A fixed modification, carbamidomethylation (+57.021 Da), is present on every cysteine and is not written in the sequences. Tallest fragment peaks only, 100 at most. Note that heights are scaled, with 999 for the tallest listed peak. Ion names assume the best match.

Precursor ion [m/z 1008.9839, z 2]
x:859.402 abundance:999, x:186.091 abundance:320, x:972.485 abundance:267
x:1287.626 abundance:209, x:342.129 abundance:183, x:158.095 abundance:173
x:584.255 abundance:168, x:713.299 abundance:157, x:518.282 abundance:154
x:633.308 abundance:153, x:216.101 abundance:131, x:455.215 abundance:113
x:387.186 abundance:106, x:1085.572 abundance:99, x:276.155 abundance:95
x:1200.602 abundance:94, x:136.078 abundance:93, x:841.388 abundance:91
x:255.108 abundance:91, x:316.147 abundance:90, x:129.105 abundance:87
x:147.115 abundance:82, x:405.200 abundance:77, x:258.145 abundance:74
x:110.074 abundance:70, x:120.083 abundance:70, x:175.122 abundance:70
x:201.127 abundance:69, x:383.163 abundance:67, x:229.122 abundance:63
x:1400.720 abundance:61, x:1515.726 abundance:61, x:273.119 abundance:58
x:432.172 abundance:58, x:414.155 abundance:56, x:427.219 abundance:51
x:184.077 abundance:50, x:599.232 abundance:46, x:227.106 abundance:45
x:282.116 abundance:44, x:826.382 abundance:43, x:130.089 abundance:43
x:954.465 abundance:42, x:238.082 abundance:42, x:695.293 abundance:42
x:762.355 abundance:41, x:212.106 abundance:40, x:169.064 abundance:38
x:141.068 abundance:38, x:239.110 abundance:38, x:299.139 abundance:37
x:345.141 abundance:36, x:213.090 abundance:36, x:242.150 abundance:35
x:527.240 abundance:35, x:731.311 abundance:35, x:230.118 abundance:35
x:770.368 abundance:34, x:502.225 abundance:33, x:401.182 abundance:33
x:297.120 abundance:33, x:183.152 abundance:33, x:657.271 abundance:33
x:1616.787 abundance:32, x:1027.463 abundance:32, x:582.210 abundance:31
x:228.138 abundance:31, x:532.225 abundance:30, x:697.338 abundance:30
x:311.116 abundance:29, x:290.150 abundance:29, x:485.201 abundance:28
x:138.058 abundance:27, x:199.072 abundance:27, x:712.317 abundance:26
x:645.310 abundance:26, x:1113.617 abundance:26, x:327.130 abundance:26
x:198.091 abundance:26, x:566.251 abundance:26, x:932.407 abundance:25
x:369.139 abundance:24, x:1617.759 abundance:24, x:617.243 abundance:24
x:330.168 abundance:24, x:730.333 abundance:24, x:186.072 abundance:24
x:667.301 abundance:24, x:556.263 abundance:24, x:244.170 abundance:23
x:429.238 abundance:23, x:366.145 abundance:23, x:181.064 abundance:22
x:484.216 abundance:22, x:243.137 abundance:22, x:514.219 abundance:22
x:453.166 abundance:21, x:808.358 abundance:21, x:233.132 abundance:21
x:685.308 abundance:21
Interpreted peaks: 147.12 y1 +K; 276.16 y2 +E; 405.20 y3 +E; 518.28 y4 +L; 633.31 y5 +D; 762.36 y6 +E; 859.40 y7 +P; 972.49 y8 +L; 1085.57 y9 +I; 1200.60 y10 +D; 1287.63 y11 +S; 1400.72 y12 +L; 1515.73 y13 +D; 1616.79 y14 +T; 186.09 b2 +NA; 273.12 b3 +S; 401.18 b4 +Q; 502.23 b5 +T; 617.24 b6 +D; 730.33 b7 +L; 932.41 b9 +SD; 130.09 y1-NH3; 258.15 y2-H2O; 387.19 y3-H2O; 841.39 y7-H2O; 954.47 y8-H2O; 169.06 b2-NH3; 255.11 b3-H2O; 383.16 b4-H2O; 484.22 b5-H2O; 485.20 b5-NH3; 599.23 b6-H2O; 712.32 b7-H2O; 713.30 b7-NH3; 1027.46 b10-H2O; 158.10 a2; 327.13 internal QTD-H2O; 330.17 internal TDL; 342.13 internal PED; 345.14 internal QTD; 429.24 internal LSDI; 432.17 internal SQTD; 455.22 internal LPED; 584.26 internal PEDLE
Candidate sequences:
  NASQTDLSDILPEDLEEK [0.99]
Calculated monoisotopic mass: 2015.9535 Da
Share of listed intensity explained: 67%
Bond coverage: 16 of 17
Cleavage: one end was not made by the enzyme
Order taken from the database: N1-A2

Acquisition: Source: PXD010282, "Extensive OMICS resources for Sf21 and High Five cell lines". Species listed for the study: Spodoptera frugiperda and Trichoplusia ni. Conditions of this sample: strain: Sf21; material: cells; extract: tryptic peptides, high pH reversed-phase prefractionated; method: MaxQuant Andromeda peak list, HCD FTMS. Digest: trypsin. Where isotope peaks gave a fragment's charge, it was converted to its singly charged m/z.